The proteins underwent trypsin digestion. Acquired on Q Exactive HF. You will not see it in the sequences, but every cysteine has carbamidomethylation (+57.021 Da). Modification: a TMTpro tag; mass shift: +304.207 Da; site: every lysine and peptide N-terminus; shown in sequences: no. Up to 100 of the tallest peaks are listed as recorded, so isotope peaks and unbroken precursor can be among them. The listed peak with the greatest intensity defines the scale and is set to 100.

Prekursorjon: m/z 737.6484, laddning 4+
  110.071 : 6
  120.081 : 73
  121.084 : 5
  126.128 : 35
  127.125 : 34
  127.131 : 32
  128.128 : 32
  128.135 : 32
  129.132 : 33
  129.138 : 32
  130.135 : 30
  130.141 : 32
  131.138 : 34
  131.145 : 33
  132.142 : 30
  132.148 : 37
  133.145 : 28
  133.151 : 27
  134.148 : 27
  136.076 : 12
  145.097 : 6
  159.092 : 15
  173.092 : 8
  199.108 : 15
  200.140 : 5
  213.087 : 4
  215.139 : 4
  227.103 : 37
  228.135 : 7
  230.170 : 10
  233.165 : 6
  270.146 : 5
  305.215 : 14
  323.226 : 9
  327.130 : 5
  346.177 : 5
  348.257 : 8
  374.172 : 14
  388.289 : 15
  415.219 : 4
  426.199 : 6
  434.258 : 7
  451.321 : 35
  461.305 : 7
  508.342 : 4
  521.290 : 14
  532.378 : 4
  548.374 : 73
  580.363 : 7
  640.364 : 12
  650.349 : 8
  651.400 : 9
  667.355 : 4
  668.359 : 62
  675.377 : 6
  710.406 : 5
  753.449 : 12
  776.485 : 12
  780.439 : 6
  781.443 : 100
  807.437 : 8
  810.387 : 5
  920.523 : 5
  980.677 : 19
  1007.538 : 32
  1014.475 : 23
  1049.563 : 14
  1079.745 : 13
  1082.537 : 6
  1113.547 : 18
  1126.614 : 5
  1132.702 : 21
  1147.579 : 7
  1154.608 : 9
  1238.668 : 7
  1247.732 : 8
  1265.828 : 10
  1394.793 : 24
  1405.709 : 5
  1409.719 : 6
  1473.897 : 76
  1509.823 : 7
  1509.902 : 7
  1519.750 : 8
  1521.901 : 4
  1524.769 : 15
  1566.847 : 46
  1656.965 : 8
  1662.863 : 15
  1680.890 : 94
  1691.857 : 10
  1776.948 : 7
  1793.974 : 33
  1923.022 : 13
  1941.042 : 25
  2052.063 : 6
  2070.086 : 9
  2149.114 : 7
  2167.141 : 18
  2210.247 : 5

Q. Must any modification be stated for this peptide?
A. No modification to report.

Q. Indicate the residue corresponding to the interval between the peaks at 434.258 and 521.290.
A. For a gap of 87.032, the match is serine (S), with residue mass 87.032.

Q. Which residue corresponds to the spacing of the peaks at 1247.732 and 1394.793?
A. With a residue mass of 147.068, phenylalanine (F) matches the gap of 147.061.

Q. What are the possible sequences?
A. ESFLPEFINGDFDSIRPEVK (confident, 99%)

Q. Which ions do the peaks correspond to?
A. y1 451.321; y4 776.485; y7 1132.702; y8 1247.732; y9 1394.793; y10 1509.823; y11 1566.847; y12 1680.890; y13 1793.974; y14 1941.042; y15 2070.086; y16 2167.141; b1 434.258; b2 521.290; b3 668.359; b4 781.443; b6 1007.538; b7 1154.608; y2-H2O 532.378; y13-NH3 1776.948; y14-H2O 1923.022; y15-H2O 2052.063; y16-H2O 2149.114; b3-H2O 650.349; a3 640.364; a4 753.449; a7 1126.614; int(PE-CO) 199.108; int(IN-CO) 200.140; int(PE) 227.103; int(IN) 228.135; int(PEF) 374.172; imm F 120.081; whole tag 305.215; reporter 126.128; reporter 127.125; reporter 127.131; reporter 128.128; reporter 128.135; reporter 129.132; reporter 129.138; reporter 130.135; reporter 130.141; reporter 131.138; reporter 131.145; reporter 132.142; reporter 132.148; reporter 133.145; reporter 133.151; reporter 134.148; imm F M+1 121.084

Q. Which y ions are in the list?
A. y1, y4, y7, y8, y9, y10, y11, y12, y13, y14, y15 and y16.

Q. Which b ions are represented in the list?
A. b1, b2, b3, b4, b6 and b7.